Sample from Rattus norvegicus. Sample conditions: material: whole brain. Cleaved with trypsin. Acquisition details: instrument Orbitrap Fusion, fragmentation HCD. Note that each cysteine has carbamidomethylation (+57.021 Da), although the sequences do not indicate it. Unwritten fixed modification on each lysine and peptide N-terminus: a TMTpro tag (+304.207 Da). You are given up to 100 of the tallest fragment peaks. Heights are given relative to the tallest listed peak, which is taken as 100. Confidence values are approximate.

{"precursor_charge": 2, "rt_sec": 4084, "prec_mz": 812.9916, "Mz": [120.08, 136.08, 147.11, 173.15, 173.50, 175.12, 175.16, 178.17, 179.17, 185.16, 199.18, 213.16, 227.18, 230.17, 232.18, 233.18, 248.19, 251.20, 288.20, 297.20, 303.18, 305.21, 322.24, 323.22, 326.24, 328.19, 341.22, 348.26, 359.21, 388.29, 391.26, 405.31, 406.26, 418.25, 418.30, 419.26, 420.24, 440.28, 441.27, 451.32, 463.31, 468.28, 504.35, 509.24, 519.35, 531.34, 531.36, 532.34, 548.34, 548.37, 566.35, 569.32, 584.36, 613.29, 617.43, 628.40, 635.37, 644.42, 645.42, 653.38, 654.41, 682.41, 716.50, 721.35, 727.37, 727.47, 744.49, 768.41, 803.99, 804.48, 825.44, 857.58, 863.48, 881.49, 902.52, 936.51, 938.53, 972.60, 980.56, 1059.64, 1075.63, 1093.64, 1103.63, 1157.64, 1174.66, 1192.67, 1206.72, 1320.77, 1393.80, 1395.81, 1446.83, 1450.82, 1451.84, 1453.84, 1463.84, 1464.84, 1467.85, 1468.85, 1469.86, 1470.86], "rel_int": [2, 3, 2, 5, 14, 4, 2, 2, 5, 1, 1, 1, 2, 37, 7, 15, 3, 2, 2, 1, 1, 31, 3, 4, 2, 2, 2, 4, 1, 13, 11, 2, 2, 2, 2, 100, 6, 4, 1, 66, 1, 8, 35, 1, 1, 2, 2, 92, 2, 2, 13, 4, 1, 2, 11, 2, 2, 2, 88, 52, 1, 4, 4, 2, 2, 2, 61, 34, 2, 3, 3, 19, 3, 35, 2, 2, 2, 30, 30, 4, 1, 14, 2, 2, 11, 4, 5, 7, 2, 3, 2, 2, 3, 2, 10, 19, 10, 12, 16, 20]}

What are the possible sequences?
NIIVLDSDK
ID confidence: very strong, 99%

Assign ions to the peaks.
451.32 y1+, 566.35 y2+, 653.38 y3+, 768.41 y4+, 881.49 y5+, 980.56 y6+, 1093.64 y7+, 1206.72 y8+, 419.26 b1+, 532.34 b2+, 645.42 b3+, 744.49 b4+, 857.58 b5+, 972.60 b6+, 1059.64 b7+, 1174.66 b8+, 548.34 y2-H2O+, 635.37 y3-H2O+, 863.48 y5-H2O+, 1075.63 y7-H2O+, 628.40 b3-NH3+, 727.47 b4-NH3+, 1157.64 b8-NH3+, 391.26 a1+, 504.35 a2+, 617.43 a3+, 716.50 a4+, 803.99 parent-H2O++, 804.48 parent-NH3++, 185.16 internal IV-CO, 199.18 internal II-CO, 213.16 internal IV, 227.18 internal II, 326.24 internal IIV, 328.19 internal VLD, 441.27 internal IVLD, 305.21 whole tag

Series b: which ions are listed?
b1, b2, b3, b4, b5, b6, b7 and b8.